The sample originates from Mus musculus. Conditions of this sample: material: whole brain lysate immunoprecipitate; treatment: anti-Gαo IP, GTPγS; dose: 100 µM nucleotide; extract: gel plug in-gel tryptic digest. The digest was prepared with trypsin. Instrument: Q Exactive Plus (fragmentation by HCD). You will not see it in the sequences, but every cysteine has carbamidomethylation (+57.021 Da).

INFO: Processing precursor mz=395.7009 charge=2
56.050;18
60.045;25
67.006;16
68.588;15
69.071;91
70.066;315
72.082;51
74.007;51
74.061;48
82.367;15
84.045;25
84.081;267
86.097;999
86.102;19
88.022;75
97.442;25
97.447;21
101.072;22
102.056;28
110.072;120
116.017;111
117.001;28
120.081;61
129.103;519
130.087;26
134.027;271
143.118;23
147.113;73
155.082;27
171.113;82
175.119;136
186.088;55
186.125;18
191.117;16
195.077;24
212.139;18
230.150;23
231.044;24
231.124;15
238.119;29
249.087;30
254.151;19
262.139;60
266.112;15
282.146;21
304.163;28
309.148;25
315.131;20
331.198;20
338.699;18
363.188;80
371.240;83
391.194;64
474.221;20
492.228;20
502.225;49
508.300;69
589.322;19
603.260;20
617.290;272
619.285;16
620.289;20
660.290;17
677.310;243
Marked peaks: imm T (74.06), imm E-H2O (84.05), imm K-NH3 (84.08), imm L/I (86.10), imm Q (101.07), imm E (102.06), y_1-H2O (129.10), y_1-NH3 (130.09), a_2 (143.12), y_1 (147.11), b_2 (171.11), y_2 (262.14), b_3-NH3 (282.15), int(GQE) (315.13), y_3 (363.19), y_4-H2O (474.22), y_4 (492.23), y_5-NH3 (603.26), y_5 (620.29), y_6 (677.31)
Ranked matches:
1. IGQETDK: 85%
2. LGQETDK: 15%
Chemical formula: C32H55N9O14 | Matched intensity: 52% | Bond coverage: 6 of 6 | Precursor neutral mass: 789.387 Da | Stretches of unproven order: none